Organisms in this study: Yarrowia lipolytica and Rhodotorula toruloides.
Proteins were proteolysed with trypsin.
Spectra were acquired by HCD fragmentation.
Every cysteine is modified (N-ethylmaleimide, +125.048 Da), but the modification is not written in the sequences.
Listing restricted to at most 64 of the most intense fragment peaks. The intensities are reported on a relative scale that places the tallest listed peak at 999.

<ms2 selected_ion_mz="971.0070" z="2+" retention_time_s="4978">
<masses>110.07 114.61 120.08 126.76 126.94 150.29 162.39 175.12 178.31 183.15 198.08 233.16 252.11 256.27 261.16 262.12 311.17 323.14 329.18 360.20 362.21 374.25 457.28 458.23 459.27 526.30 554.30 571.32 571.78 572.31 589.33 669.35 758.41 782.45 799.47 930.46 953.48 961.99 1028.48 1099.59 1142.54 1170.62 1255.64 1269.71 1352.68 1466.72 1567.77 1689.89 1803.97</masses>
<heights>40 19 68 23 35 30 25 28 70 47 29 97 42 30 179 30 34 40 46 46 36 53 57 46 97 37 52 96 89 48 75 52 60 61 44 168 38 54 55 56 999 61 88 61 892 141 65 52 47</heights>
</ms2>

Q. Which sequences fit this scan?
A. FLLTNPLPDGDLADVGQR (prob. 0.99)

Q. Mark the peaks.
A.
mz,ion
1142.54,y_11+
1352.68,y_13+
261.16,b_2+
930.46,y_9+
1466.72,y_14+
233.16,a_2+
459.27,y_4+
571.32,b_5-H2O+
571.78,y_11++
1255.64,y_12+
589.33,b_5+
120.08,immonium F
1567.77,y_15+
782.45,b_7-NH3+
758.41,y_7+
457.28,b_4-H2O+
1028.48,y_10-NH3+
961.99,parent-H2O++
374.25,b_3+
669.35,b_6-NH3+
572.31,b_5-NH3+
360.20,y_3+
799.47,b_7+
175.12,y_1+

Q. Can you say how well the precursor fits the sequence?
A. The theoretical m/z is 971.0074, which gives an error of -0.5 ppm.

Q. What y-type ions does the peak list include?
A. y1, y3, y4, y7, y9, y11, y12, y13, y14 and y15.

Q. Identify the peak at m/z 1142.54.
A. m/z 1142.54 is identified as y_11+, representing the last 11 residues (PDGDLADVGQR), charge 1+.